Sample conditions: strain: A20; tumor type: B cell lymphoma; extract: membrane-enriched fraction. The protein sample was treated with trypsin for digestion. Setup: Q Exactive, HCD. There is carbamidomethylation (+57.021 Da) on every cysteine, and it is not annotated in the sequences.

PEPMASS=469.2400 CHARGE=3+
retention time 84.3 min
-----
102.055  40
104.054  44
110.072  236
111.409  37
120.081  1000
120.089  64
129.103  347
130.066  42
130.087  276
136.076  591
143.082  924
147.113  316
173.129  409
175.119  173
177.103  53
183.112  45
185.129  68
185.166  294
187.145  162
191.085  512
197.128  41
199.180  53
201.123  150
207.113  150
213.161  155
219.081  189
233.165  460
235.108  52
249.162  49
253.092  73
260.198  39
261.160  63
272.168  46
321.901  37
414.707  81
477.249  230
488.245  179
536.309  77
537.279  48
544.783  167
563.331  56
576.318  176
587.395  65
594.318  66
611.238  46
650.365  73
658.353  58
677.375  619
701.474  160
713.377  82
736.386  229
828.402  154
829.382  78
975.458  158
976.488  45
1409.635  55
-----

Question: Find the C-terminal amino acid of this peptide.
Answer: K, that is, lysine.

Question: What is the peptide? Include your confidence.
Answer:
1. SMVLFDHVGCLK, 0.99

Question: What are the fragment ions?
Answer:
104.054  immonium M
110.072  immonium H
120.081  immonium F
129.103  y1-H2O+
130.087  y1-NH3+
147.113  y1+
191.085  a2+
219.081  b2+
260.198  y2+
414.707  y7++
477.249  y4+
488.245  y8++
544.783  y9++
576.318  y5+
594.318  y10++
713.377  y6+
828.402  y7+

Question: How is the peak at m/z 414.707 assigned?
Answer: The signal at m/z 414.707 is annotated y7++: the last 7 residues (DHVGCLK), charge 2+.